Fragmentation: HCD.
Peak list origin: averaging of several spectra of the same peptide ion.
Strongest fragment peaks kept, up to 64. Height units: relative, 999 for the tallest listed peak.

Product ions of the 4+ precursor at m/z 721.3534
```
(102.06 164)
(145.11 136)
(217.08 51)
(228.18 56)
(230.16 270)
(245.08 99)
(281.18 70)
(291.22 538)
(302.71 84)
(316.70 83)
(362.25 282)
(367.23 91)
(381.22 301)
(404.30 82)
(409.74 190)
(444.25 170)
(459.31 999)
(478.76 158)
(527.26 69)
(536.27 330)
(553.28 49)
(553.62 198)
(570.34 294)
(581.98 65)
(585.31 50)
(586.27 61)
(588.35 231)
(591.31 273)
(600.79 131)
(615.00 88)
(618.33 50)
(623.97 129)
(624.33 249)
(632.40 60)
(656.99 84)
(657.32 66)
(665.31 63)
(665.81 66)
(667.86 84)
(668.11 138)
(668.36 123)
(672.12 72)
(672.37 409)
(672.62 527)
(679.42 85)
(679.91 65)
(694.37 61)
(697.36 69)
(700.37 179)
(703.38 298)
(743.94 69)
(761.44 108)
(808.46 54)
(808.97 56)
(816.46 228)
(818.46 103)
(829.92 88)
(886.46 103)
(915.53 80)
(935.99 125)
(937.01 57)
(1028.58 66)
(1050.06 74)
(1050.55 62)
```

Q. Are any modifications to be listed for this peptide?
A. Yes, it is modified: an iTRAQ 4-plex tag on the N-terminus, an iTRAQ 4-plex tag on K1, phosphorylation on S7, phosphorylation on S8, an iTRAQ 4-plex tag on K13 and an iTRAQ 4-plex tag on K21.

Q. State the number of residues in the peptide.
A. 21 amino acid residues.

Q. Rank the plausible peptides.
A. {"(itraq4)-K(itraq4)GSAEGS(ph)S(ph)DEEGK(itraq4)LVIDEPAK(itraq4)": "secure, 99%"}

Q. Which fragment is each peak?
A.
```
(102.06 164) immonium E
(145.11 136) cleaved tag
(217.08 51) int DE-CO
(228.18 56) ?
(230.16 270) y(3)^2+
(245.08 99) int DE
(281.18 70) b(3)^2+
(291.22 538) y(1)
(302.71 84) ?
(316.70 83) b(4)^2+
(362.25 282) y(2)
(367.23 91) ?
(381.22 301) b(5)^2+
(404.30 82) ?
(409.74 190) b(6)^2+
(444.25 170) b(7)-H3PO4^2+
(459.31 999) y(3)
(478.76 158) ?
(527.26 69) ?
(536.27 330) ?
(553.28 49) ?
(553.62 198) ?
(570.34 294) y(4)-H2O
(581.98 65) ?
(585.31 50) ?
(586.27 61) ?
(588.35 231) y(4)
(591.31 273) ?
(600.79 131) ?
(615.00 88) ?
(618.33 50) ?
(623.97 129) ?
(624.33 249) ?
(632.40 60) b(4)
(656.99 84) ?
(657.32 66) ?
(665.31 63) ?
(665.81 66) ?
(667.86 84) ?
(668.11 138) ?
(668.36 123) ?
(672.12 72) ?
(672.37 409) ?
(672.62 527) ?
(679.42 85) y(10)^2+
(679.91 65) y(10)^2+ M+1
(694.37 61) ?
(697.36 69) ?
(700.37 179) ?
(703.38 298) y(5)
(743.94 69) y(11)^2+
(761.44 108) b(5)
(808.46 54) y(12)^2+
(808.97 56) y(12)^2+ M+1
(816.46 228) y(6)
(818.46 103) b(6)
(829.92 88) ?
(886.46 103) ?
(915.53 80) y(7)
(935.99 125) ?
(937.01 57) ?
(1028.58 66) ?
(1050.06 74) ?
(1050.55 62) ?
```

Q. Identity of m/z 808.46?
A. The signal at m/z 808.46 is annotated y(12)^2+: the last 12 residues (EEGKLVIDEPAK), charge 2+.

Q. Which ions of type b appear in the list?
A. b3, b4, b5 and b6.

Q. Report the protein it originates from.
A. Hepatoma-derived growth factor (Hdgf, P51859), residues 126 to 146.

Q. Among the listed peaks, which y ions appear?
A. y1, y2, y3, y4, y5, y6, y7, y10, y11 and y12.